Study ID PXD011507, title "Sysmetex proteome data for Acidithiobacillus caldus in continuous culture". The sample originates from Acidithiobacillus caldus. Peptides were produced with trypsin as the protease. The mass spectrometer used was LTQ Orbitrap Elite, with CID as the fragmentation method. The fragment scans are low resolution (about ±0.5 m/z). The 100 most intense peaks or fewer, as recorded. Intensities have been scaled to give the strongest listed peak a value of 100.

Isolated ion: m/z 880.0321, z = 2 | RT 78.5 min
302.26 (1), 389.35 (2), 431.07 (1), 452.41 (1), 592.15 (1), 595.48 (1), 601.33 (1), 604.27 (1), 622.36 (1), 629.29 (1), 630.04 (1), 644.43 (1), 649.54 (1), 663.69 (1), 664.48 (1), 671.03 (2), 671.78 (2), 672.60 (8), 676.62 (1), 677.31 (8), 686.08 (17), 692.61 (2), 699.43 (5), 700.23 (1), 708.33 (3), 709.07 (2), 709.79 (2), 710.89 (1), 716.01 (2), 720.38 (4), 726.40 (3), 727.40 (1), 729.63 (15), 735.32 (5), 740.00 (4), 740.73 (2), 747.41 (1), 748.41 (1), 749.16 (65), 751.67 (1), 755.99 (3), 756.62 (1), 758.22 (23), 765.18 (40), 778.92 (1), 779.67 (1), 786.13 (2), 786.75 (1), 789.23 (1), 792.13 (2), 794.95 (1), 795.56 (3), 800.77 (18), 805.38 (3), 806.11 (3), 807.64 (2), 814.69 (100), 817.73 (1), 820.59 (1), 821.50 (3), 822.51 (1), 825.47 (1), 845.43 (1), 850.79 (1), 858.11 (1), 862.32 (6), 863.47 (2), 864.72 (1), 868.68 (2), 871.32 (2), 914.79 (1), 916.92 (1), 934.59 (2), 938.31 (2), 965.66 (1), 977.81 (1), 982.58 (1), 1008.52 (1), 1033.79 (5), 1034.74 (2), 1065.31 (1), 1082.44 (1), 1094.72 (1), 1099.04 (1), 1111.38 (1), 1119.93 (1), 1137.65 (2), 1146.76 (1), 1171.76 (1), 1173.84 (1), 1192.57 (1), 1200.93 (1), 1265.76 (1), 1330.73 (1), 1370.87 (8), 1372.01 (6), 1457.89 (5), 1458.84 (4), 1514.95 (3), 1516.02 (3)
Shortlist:
- AVPLLQAQLVHSISGII (prob. 0.99)
Theoretical neutral mass: 1758.0404 Da | Error: +5.3 ppm | Explained intensity: 57% | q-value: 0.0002 | Protein: Conjugal transfer protein TraT (BAE27_11860, A0A1E7YWM8) | Residues: 232-248 | Neutral mass: 1758.050 Da
Explained peaks:
686.08	b13++
726.40	y7
727.40	y7 M+1
729.63	b14++
749.16	b15-H2O++
758.22	b15++
814.69	b16++
821.50	b8
822.51	b8 M+1
1033.79	b10
1034.74	b10 M+1
1137.65	y11
1370.87	b13
1372.01	b13 M+1
1457.89	b14
1458.84	b14 M+1
1514.95	b15
1516.02	b15 M+1